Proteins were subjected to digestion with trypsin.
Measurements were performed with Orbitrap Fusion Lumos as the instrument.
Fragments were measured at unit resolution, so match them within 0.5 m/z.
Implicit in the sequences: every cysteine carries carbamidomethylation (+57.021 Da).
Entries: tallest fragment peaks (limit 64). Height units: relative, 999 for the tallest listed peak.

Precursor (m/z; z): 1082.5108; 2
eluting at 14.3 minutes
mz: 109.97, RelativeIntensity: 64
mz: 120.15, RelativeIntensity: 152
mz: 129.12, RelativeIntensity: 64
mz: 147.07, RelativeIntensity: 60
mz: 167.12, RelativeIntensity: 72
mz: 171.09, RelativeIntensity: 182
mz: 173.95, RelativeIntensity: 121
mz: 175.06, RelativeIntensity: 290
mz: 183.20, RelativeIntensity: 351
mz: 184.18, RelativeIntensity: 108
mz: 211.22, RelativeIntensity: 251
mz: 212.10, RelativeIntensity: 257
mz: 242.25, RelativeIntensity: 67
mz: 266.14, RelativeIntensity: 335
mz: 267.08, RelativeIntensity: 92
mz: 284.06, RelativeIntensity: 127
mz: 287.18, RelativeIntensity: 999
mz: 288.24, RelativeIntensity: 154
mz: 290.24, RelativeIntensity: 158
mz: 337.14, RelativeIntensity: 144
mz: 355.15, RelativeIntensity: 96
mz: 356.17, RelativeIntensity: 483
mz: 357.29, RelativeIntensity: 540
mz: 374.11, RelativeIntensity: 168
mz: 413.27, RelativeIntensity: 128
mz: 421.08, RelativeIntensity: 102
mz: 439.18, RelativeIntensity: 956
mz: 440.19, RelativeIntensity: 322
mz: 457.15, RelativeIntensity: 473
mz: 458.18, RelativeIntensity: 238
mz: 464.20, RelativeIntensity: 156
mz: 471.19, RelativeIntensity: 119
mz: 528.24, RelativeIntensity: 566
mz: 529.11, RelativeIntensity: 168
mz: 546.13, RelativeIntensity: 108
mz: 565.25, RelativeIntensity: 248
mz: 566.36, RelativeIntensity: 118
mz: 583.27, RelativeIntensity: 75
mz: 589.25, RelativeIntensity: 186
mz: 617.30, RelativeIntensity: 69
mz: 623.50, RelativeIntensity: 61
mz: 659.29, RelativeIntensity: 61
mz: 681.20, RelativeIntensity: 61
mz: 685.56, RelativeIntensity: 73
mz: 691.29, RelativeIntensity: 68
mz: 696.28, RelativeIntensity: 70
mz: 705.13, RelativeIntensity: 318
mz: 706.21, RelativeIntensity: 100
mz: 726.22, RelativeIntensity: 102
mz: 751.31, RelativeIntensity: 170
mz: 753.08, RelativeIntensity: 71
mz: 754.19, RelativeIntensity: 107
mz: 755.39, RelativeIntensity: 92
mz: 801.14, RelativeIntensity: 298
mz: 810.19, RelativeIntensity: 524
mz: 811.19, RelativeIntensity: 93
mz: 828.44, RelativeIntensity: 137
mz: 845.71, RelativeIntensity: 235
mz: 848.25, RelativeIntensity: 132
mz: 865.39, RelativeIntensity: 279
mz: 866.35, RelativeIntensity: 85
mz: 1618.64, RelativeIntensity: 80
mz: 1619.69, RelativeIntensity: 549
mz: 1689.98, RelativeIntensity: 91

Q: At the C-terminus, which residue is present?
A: That is arginine (R).

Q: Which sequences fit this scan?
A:
1. (ac)-MISTAPLYSGVHNWTSSDR 99%

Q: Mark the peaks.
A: {"y1": 175.06, "y2": 290.24, "y4": 464.20, "y5": 565.25, "y6": 751.31, "y7": 865.39, "y11++": 623.50, "y12++": 705.13, "y14": 1618.64, "y14++": 810.19, "y15": 1689.98, "y15++": 845.71, "b1": 173.95, "b2": 287.18, "b3": 374.11, "b5": 546.13, "y7-NH3": 848.25, "b3-H2O": 356.17, "b4-H2O": 457.15, "b5-H2O": 528.24, "immonium H": 109.97, "b5-H2O 13C": 529.11, "y5 13C": 566.36, "y7 13C": 866.35}

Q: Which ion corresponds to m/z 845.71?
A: Peak m/z 845.71 -> y15++: the last 15 residues (APLYSGVHNWTSSDR), charge 2+.

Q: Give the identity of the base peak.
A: The m/z 287.18 peak is b2, meaning the first 2 residues (MI), charge 1+.